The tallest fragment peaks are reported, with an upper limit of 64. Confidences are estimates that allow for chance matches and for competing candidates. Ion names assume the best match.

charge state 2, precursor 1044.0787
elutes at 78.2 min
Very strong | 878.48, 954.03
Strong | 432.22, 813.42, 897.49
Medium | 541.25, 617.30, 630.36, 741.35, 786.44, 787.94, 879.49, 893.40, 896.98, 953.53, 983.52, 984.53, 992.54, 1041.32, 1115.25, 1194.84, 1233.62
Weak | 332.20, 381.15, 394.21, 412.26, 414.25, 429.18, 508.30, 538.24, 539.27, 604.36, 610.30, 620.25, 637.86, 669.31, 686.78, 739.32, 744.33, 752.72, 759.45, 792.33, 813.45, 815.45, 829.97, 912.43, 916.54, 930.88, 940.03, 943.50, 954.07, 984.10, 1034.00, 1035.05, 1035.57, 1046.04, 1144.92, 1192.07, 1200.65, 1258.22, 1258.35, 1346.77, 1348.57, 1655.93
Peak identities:
- y3, 432.22
- y5, 617.30
- y7, 813.42
- y9, 983.52
- y12, 1346.77
- y14++, 786.44
- y16++, 878.48
- b3, 332.20
- b12++, 637.86
- b16, 1655.93
- b17++, 896.98
- b18++, 953.53
- parent-H2O++, 1035.05
- parent-NH3++, 1035.57
- y9 M+1, 984.53
Peptide: FALPSPQHILGLPVGQHIY (prob. 99%)
PTMs: none; Theoretical neutral mass: 2086.1364 Da; Backbone bonds with an ion: 9 of 18; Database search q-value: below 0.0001; Protein match: NADH-cytochrome b5 reductase 3 (CYB5R3, P00387); Protein's organism: Homo sapiens; Neutral mass: 2086.143 Da; Specificity: one end was not made by the enzyme

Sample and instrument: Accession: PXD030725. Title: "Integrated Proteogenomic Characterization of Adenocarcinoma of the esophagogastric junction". Source organism: Homo sapiens. Sample details: material: esophagogastric junction tissue. Proteins were digested with trypsin. Acquired on autoflex.